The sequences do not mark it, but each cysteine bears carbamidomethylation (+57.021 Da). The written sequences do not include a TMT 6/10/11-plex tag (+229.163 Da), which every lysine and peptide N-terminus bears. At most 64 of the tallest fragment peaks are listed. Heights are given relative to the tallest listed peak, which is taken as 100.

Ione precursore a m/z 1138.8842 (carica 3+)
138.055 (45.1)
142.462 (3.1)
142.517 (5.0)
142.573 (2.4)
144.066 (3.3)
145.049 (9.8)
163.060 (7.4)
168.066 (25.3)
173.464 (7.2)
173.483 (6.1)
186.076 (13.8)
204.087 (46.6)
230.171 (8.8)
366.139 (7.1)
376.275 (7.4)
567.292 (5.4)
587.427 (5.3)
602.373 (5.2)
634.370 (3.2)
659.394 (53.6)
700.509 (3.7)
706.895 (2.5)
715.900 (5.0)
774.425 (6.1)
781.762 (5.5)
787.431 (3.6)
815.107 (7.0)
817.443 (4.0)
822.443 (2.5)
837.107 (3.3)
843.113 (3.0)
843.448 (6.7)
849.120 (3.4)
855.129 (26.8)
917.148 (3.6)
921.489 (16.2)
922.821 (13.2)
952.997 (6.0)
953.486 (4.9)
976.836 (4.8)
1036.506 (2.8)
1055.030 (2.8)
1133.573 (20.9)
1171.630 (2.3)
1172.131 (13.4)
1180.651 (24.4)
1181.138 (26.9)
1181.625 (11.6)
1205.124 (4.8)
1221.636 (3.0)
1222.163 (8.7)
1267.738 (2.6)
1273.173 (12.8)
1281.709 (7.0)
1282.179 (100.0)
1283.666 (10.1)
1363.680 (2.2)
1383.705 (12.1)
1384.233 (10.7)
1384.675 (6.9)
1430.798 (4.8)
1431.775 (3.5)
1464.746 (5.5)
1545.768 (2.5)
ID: KLN[Glycan:HexNAc2Hex4]YSYPDFDGPEK (0.90)
Calculated monoisotopic mass: 3413.6369 Da; Precursor mass error: -1.8 ppm; Matched intensity: 67%; Cleavages seen: 9 of 13; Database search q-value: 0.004; Precursor neutral mass: 3413.631 Da
Interpreted peaks:
138.055 (45.1) [HexNAc fragment]
142.462 (3.1) [n/a]
142.517 (5.0) [n/a]
142.573 (2.4) [n/a]
144.066 (3.3) [HexNAc fragment]
145.049 (9.8) [n/a]
163.060 (7.4) [n/a]
168.066 (25.3) [HexNAc-2H2O]
173.464 (7.2) [n/a]
173.483 (6.1) [n/a]
186.076 (13.8) [HexNAc-H2O]
204.087 (46.6) [HexNAc]
230.171 (8.8) [tag ion]
366.139 (7.1) [HexHexNAc]
376.275 (7.4) [y1]
567.292 (5.4) [y8^2]
587.427 (5.3) [b1]
602.373 (5.2) [y3]
634.370 (3.2) [n/a]
659.394 (53.6) [y4]
700.509 (3.7) [b2]
706.895 (2.5) [n/a]
715.900 (5.0) [n/a]
774.425 (6.1) [y5]
781.762 (5.5) [n/a]
787.431 (3.6) [Y0^3]
815.107 (7.0) [n/a]
817.443 (4.0) [n/a]
822.443 (2.5) [n/a]
837.107 (3.3) [n/a]
843.113 (3.0) [n/a]
843.448 (6.7) [n/a]
849.120 (3.4) [n/a]
855.129 (26.8) [Y1^3]
917.148 (3.6) [n/a]
921.489 (16.2) [y6]
922.821 (13.2) [Y2^3]
952.997 (6.0) [n/a]
953.486 (4.9) [n/a]
976.836 (4.8) [Y3^3]
1036.506 (2.8) [y7]
1055.030 (2.8) [n/a]
1133.573 (20.9) [y8]
1171.630 (2.3) [n/a]
1172.131 (13.4) [n/a]
1180.651 (24.4) [Y0^2]
1181.138 (26.9) [n/a]
1181.625 (11.6) [n/a]
1205.124 (4.8) [n/a]
1221.636 (3.0) [n/a]
1222.163 (8.7) [n/a]
1267.738 (2.6) [n/a]
1273.173 (12.8) [n/a]
1281.709 (7.0) [n/a]
1282.179 (100.0) [Y1^2]
1283.666 (10.1) [n/a]
1363.680 (2.2) [n/a]
1383.705 (12.1) [Y2^2]
1384.233 (10.7) [n/a]
1384.675 (6.9) [n/a]
1430.798 (4.8) [n/a]
1431.775 (3.5) [n/a]
1464.746 (5.5) [Y3^2]
1545.768 (2.5) [Y4^2]

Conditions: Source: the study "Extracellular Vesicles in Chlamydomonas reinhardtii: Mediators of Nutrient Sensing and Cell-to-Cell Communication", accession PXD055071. Derived from Chlamydomonas reinhardtii. Sample conditions: material: extracellular vesicles from culture medium. Enzyme: trypsin. Fragment spectra were generated by HCD and measured on Orbitrap Fusion.